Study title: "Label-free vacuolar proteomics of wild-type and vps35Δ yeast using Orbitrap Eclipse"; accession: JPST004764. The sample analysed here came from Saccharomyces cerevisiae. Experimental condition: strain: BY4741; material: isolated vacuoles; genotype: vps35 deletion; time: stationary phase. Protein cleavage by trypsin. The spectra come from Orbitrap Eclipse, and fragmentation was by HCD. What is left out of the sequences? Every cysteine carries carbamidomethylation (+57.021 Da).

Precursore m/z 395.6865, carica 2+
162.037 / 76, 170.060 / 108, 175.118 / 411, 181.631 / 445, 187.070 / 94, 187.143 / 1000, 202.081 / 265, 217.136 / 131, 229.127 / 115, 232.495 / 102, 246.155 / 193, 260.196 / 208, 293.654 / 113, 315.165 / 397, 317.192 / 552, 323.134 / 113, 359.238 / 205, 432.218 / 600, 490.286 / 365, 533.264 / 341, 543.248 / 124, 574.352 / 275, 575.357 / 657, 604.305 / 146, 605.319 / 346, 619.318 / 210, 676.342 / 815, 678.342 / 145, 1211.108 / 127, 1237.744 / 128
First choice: EGATDAAR, probability 99%
Modifications: none
Molecular formula: C30H51N11O14
Precursor mass error: -4.1 ppm
Bonds covered: 6 of 7
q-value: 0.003
Observed mass: 789.358 Da
Order taken from the database: E1-G2
Annotation: 175.118 = y1, 187.070 = b2, 229.127 = y2-NH3, 246.155 = y2, 317.192 = y3, 432.218 = y4, 533.264 = y5, 604.305 = y6